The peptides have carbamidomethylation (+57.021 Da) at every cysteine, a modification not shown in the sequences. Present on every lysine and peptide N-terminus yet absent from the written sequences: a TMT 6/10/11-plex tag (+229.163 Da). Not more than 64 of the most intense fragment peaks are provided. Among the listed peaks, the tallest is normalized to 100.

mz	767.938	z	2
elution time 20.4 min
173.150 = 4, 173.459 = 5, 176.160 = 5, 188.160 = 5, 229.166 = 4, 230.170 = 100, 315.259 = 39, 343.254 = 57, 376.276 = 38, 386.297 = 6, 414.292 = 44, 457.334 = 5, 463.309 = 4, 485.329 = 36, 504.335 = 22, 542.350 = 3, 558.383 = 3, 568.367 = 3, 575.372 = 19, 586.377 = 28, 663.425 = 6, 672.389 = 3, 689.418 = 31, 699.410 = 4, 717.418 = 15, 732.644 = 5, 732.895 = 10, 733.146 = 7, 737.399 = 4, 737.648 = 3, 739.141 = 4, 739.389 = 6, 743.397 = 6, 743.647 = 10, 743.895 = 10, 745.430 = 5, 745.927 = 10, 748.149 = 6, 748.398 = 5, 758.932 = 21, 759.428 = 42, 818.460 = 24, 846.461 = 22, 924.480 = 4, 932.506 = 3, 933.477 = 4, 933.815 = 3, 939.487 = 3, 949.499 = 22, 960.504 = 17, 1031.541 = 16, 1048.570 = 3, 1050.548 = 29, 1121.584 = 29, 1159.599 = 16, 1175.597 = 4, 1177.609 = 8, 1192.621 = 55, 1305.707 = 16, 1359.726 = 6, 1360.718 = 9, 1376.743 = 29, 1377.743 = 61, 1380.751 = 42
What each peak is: 376.276 = y1, 504.335 = y2, 575.372 = y3, 689.418 = y4, 818.460 = y5, 949.499 = y6, 1050.548 = y7, 1121.584 = y8, 1192.621 = y9, 343.254 = b1, 414.292 = b2, 485.329 = b3, 586.377 = b4, 717.418 = b5, 846.461 = b6, 960.504 = b7, 1031.541 = b8, 1159.599 = b9, 672.389 = y4-NH3, 1175.597 = y9-NH3, 568.367 = b4-H2O, 699.410 = b5-H2O, 315.259 = a1, 386.297 = a2, 457.334 = a3, 558.383 = a4, 932.506 = a7, 758.932 = p-H2O++, 759.428 = p-NH3++, 230.170 = intact tag
Candidate peptides:
1. IAATMENAQK, probability 0.99
PTMs: only the fixed ones
Explained intensity: 71%
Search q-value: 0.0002
Organism: Escherichia coli
Observed mass: 1533.861 Da

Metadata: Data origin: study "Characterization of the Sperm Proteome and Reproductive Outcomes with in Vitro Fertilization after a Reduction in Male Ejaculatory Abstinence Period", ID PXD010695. The sample analysed here came from Homo sapiens. Experimental condition: material: sperm from semen; clinical group: normal. Proteolysis was carried out with trypsin. Fragmentation by HCD; spectra measured on Orbitrap Fusion.